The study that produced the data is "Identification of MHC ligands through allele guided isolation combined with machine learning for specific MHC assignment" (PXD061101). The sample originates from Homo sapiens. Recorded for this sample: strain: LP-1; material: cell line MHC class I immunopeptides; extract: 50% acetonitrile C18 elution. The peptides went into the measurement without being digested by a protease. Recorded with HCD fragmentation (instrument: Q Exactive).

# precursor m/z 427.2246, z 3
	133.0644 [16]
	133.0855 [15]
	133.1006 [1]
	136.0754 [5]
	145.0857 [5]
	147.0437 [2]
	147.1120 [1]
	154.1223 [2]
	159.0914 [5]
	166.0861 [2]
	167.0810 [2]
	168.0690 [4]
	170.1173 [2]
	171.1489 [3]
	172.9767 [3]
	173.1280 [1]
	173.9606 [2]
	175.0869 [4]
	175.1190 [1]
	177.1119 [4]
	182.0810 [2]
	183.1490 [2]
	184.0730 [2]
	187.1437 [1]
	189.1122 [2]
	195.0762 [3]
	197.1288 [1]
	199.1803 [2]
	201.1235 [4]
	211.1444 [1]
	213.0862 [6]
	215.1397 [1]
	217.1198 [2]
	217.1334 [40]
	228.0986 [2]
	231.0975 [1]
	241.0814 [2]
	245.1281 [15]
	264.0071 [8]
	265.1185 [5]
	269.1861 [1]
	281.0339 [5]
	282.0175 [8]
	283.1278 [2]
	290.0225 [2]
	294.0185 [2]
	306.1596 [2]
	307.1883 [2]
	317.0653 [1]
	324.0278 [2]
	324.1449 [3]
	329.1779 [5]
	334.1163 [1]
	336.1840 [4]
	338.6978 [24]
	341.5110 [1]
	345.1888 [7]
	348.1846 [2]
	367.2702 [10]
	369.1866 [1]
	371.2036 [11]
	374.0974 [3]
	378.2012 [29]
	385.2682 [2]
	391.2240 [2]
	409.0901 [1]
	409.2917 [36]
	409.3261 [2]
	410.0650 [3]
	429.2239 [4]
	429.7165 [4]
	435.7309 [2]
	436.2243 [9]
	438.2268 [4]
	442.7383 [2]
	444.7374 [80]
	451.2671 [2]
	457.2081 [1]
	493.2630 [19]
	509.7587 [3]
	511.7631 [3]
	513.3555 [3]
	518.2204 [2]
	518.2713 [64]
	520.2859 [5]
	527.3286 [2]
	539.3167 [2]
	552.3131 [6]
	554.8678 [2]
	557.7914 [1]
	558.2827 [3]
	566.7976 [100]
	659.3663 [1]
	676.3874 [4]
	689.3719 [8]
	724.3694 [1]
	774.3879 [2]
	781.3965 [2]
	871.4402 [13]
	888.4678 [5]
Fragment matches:
m/z 166.0861: y1
m/z 213.0862: internal-PD
m/z 217.1334: a2
m/z 245.1281: b2
m/z 338.6978: y5^2+
m/z 369.1866: internal-PDR
m/z 378.2012: y9^3+
m/z 435.7309: y7-H2O^2+
m/z 436.2243: y7-NH3^2+
m/z 444.7374: y7^2+
m/z 457.2081: internal-PFPD
m/z 509.7587: y8-NH3^2+
m/z 518.2713: y8^2+
m/z 520.2859: y4
m/z 557.7914: b9^2+
m/z 558.2827: y9-NH3^2+
m/z 566.7976: y9^2+
m/z 659.3663: y5-NH3
m/z 676.3874: y5
m/z 774.3879: y6-NH3
m/z 871.4402: y7-NH3
m/z 888.4678: y7
Leading candidate: FPFPDRPRTF
Assignment confidence: near certain
Chemical formula: C62H86N16O14 | Matched intensity: 57% | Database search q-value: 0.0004 | Source protein: Cytoplasmic polyadenylation element-binding protein 4 (CPEB4, Q17RY0) | Protein positions: 372-381 | Order not fixed by the main ion series: P4-D5, P7-T9